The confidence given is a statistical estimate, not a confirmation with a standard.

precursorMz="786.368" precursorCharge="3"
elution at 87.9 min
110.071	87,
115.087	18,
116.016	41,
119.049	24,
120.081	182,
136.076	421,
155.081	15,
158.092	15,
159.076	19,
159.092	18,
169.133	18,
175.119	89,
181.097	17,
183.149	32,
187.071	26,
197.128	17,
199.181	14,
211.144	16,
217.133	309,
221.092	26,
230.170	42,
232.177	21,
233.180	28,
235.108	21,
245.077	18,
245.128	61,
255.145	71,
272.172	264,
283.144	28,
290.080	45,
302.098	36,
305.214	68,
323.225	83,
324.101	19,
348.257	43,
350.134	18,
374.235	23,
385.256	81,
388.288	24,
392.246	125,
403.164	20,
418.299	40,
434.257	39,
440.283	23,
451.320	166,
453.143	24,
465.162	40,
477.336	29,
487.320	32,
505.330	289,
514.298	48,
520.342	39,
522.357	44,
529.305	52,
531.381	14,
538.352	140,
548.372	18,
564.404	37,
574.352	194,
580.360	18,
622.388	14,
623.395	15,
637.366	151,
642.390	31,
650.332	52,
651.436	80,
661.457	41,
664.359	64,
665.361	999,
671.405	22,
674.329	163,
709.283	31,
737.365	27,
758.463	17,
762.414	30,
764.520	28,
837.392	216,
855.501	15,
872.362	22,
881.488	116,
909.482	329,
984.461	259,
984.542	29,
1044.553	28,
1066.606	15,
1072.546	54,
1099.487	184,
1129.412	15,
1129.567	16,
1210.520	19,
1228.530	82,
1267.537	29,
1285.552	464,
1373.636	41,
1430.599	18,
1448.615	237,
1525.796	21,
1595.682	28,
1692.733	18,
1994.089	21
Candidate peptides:
- (tmtpro)-SLC(cam)PFYGEDFYC(cam)EIPR [very high]
PTMs: a TMTpro tag on the N-terminus, carbamidomethylation on C3 and carbamidomethylation on C12
Share of listed intensity explained: 75%
Bond coverage: 15 of 15
Protein's organism: Rattus norvegicus
Order not fixed by the main ion series: none
Assigned peaks:
120.081,Imm-F
136.076,Imm-Y
158.092,y1-17
159.076,internal GE-28
175.119,y1
183.149,internal IP-28
187.071,internal GE
211.144,internal IP
217.133,internal PF-28
221.092,internal YG
245.077,internal ED
245.128,internal PF
255.145,y2-17
272.172,y2
290.080,internal C(cam)E
302.098,internal GED
305.214,intact tag
324.101,internal YC(cam)
350.134,internal YGE
385.256,y3
392.246,b1
403.164,internal C(cam)EI
453.143,internal YC(cam)E
465.162,internal YGED
477.336,a2
487.320,b2-18
505.330,b2
514.298,y4
637.366,a3
665.361,b3
674.329,y5
709.283,internal PFYGED
762.414,b4
837.392,y6
881.488,a5
909.482,b5
984.461,y7
1044.553,a6
1072.546,b6
1099.487,y8
1129.567,b7
1210.520,y9-18
1228.530,y9
1267.537,y10-18
1285.552,y10
1373.636,b9
1430.599,y11-18
1448.615,y11
1595.682,y12
1692.733,y13

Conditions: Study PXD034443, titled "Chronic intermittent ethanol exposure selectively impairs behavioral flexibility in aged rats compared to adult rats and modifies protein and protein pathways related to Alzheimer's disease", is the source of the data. Sample species: Rattus norvegicus. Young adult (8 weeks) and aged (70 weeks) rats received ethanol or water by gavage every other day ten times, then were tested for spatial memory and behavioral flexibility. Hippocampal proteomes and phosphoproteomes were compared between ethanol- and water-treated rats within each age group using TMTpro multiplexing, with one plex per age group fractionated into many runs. Sample conditions: material: hippocampus; time: aged (70 weeks old at start); tmt mix: ethanol gavage and water gavage rats; fraction: 24. The proteins underwent trypsin digestion. Instrument of acquisition: Q Exactive HF.